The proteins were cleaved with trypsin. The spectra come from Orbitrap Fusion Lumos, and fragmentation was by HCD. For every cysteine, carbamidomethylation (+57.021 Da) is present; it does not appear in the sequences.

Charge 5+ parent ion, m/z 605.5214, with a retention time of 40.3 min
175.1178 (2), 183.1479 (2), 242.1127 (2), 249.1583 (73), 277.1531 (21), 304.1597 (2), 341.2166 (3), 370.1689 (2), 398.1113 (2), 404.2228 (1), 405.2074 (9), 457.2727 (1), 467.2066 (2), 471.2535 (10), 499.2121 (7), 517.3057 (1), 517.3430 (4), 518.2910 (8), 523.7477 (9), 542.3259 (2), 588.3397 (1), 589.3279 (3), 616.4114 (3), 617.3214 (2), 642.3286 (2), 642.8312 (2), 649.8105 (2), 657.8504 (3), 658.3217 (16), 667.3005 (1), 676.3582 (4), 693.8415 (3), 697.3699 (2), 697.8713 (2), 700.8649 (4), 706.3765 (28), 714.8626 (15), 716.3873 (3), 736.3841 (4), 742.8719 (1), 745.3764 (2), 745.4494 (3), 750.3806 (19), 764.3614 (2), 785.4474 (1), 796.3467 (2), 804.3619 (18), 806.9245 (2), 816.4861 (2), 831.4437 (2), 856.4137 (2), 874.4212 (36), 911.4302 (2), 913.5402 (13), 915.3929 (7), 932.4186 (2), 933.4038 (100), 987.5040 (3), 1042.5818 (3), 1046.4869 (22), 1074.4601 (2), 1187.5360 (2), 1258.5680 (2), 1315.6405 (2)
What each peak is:
517.3430  y(4)
616.4114  y(5)
745.4494  y(6)
249.1583  y(6)+++
816.4861  y(7)
913.5402  y(8)
457.2727  y(8)++
1042.5818  y(9)
657.8504  y(12)++
706.3765  y(13)++
471.2535  y(13)+++
1315.6405  b(12)
658.3217  b(12)++
714.8626  b(13)++
750.3806  b(14)++
806.9245  b(15)++
697.3699  y(13)-H2O++
649.8105  b(12)-NH3++
242.1127  int PGS
370.1689  int PGSQ
499.2121  int PGSQE
697.8713  y(13)-H2O++ iso1
Assignment: KLGNTRPCTTADLALPGSQEPAEVTLRK
Probability: 0.90
Formula: C128H219N39O43S
Calculated monoisotopic mass: 3022.5870 Da
Share of listed intensity explained: 41%
Backbone bonds with an ion: 11 of 27
Precursor neutral mass: 3022.571 Da
Order taken from the database: K1-D12, G17-Q19, T25-K28